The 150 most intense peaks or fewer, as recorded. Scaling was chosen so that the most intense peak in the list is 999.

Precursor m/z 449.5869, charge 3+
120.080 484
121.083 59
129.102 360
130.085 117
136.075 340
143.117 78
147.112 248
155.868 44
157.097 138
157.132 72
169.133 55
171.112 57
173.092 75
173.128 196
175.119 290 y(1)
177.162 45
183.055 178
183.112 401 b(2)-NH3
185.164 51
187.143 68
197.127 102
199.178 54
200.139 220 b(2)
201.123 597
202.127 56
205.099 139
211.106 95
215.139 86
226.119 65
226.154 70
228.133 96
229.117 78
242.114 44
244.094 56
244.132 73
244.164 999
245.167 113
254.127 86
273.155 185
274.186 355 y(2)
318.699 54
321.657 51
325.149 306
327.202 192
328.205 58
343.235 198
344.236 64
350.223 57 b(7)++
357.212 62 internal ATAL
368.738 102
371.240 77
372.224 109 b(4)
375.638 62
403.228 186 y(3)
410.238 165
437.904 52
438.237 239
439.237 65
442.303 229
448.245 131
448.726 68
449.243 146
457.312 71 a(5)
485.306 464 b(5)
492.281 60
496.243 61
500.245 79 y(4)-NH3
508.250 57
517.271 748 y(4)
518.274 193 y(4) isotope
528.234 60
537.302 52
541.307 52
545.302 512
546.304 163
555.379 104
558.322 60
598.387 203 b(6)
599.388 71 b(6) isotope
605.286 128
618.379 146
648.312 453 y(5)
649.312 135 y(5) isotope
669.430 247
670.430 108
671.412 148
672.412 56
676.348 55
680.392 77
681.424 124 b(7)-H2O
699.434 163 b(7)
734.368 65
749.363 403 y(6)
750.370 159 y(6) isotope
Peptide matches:
  KATALLTMNEVR: 99%
PTMs: none | Calculated monoisotopic mass: 1345.7388 Da | Precursor error: +0.1 ppm | Intensity explained: 33% | Cleavages seen: 9 of 11 | Taxon: Caenorhabditis elegans

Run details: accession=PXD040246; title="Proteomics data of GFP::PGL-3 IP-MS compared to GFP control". Sample species: Caenorhabditis elegans. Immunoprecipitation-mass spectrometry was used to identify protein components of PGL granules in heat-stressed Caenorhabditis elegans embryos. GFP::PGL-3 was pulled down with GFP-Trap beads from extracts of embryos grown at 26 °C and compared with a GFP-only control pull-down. Conditions of this sample: material: embryos; treatment: heat stress (26 °C); extract: GFP-Trap immunoprecipitation. The sample was digested using trypsin. The mass spectrometer used was Orbitrap Exploris 480, with HCD as the fragmentation method.